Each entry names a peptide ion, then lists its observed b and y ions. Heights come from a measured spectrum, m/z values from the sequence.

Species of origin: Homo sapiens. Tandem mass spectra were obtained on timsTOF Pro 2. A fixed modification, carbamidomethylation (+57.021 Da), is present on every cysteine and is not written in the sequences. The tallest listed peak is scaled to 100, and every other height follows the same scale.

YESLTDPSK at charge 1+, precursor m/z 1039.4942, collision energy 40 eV
* "331.198","100.0" y3
* "446.225","62.1" y4
* "493.229","43.9" b4
* "547.272","50.8" y5
* "594.277","73.5" b5
* "660.356","65.9" y6
* "709.304","32.6" b6
* "747.388","37.1" y7
* "876.431","65.1" y8
* "893.389","62.1" b8

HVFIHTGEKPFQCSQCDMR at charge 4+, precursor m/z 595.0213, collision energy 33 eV
* "237.135","69.2" b2
* "306.159","31.2" y2
* "384.203","39.2" b3
* "461.233","51.9" b8(2+)
* "497.287","38.4" b4
* "581.217","59.5" y4
* "634.346","19.4" b5
* "709.276","100.0" y5
* "728.810","39.7" y11(2+)
* "796.308","24.5" y6
* "921.458","54.4" b8
* "956.338","25.7" y7
* "1231.465","8.9" y9
* "1328.518","16.5" y10

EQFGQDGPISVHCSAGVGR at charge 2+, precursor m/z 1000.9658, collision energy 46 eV
* "546.299","68.8" y6
* "706.330","100.0" y7
* "843.389","35.8" y8
* "942.457","73.4" y9
* "1239.626","77.1" y12

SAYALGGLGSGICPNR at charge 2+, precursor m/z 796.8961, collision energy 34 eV
* "322.140","46.2" b3
* "386.215","76.1" y3
* "393.177","66.6" b4
* "506.261","100.0" b5
* "546.245","67.7" y4
* "563.282","57.9" b6
* "620.304","71.5" b7
* "659.329","35.6" y5
* "716.351","23.9" y6
* "733.388","61.7" b8
* "790.409","35.6" b9
* "803.383","18.2" y7
* "860.404","80.4" y8
* "877.441","24.2" b10
* "934.463","20.7" b11
* "973.488","58.4" y9
* "1030.510","75.8" y10
* "1047.547","17.9" b12
* "1087.531","65.8" y11
* "1200.615","28.0" y12
* "1207.578","19.3" b13
* "1271.652","26.9" y13
* "1418.673","13.9" b15

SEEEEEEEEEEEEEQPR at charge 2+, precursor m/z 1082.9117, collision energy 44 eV
* "400.230","33.6" y3
* "475.167","44.7" b4
* "529.273","100.0" y4
* "604.210","41.8" b5
* "658.315","44.2" y5
* "787.358","44.2" y6
* "862.295","26.4" b7
* "916.401","8.7" y7
* "991.337","49.5" b8
* "1045.443","10.6" y8
* "1120.380","23.1" b9
* "1249.423","23.6" b10
* "1561.614","24.0" y12